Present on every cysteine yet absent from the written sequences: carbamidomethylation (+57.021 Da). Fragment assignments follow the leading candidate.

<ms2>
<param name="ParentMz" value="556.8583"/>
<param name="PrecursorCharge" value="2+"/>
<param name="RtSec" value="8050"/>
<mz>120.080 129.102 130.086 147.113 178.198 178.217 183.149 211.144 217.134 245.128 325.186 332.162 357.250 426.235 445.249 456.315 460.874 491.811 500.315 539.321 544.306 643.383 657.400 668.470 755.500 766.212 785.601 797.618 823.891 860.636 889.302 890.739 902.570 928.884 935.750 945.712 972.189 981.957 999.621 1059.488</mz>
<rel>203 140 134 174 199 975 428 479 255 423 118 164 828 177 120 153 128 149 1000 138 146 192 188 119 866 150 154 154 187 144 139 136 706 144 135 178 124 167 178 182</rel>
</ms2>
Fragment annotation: F immonium (120.080) | y1-18 (129.102) | y1-17 (130.086) | y1 (147.113) | a2 (183.149) | b2 (211.144) | PF-28 internal (217.134) | PF internal (245.128) | PFS internal (332.162) | y3 (357.250) | b4 (445.249) | y4 (456.315) | y9^2+ (500.315) | PFSIVV internal (643.383) | b6 (657.400) | y6 (668.470) | y7 (755.500) | y8 (902.570) | y9 (999.621)
Interpretation: LPFSIVVPLK
Confidence: 99%
Modified residues: none; Molecular formula: C56H93N11O12; Theoretical neutral mass: 1111.7005 Da; Precursor error: +1.4 ppm; Explained intensity: 63%; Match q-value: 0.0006; Measured neutral mass: 1111.702 Da

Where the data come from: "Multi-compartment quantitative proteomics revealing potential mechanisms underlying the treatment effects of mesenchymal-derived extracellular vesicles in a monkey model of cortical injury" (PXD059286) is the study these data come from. Taxon: Macaca mulatta. The sample: material: depleted plasma; health: cortical injury of primary motor cortex; time: 14 days after injury (before second infusion). Proteolytic enzyme: trypsin. Spectra were recorded on Orbitrap Fusion Lumos using HCD fragmentation.